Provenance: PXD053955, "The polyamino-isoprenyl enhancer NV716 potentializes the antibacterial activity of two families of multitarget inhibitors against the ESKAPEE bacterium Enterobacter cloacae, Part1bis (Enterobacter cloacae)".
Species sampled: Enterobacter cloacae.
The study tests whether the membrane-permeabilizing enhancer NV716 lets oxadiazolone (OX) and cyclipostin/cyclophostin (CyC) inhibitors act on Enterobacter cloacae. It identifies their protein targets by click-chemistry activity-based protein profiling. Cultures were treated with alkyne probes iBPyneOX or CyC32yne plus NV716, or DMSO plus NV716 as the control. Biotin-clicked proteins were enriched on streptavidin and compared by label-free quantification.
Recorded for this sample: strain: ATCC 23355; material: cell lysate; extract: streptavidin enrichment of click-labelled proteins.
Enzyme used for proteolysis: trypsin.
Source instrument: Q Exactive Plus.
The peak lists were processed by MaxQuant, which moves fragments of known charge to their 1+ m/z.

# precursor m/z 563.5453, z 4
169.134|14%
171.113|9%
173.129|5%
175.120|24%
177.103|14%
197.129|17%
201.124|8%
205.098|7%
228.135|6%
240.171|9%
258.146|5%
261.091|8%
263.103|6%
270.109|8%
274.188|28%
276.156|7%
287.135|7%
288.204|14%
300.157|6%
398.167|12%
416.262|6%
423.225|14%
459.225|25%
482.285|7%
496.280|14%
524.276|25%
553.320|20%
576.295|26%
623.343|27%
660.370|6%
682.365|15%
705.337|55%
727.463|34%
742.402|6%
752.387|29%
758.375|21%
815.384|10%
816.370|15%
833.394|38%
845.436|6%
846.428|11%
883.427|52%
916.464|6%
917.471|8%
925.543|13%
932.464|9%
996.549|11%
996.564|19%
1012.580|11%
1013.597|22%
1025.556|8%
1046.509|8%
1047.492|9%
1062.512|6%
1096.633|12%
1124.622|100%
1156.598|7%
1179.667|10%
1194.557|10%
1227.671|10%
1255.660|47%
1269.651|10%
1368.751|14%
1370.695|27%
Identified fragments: {"int PV-CO": 169.13, "int VT-CO": 173.13, "int PV": 197.13, "int VT": 201.12, "y2-H2O": 258.15, "int ME": 261.09, "int PGD": 270.11, "y2": 276.16, "int PGDQ": 398.17, "y3": 423.23, "y4": 524.28, "y5": 623.34, "b6": 727.46, "y6": 752.39, "y7": 883.43, "b9": 996.56, "a10": 1096.63, "b10": 1124.62, "a11": 1227.67, "b11": 1255.66, "b12": 1368.75}
Suggested sequence: FKRPVVPGDQMIMEVTFEK
Confidence in the match: near certain
Could also be: none
Formula: C102H163N25O28S2; Precursor mass error: -0.9 ppm; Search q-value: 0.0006; Protein: 3-hydroxyacyl-[acyl-carrier-protein] dehydratase FabZ (fabZ, A0A4Q4ABX1); Position in protein: 101-119; Organism: Enterobacter cloacae; Precursor neutral mass: 2250.152 Da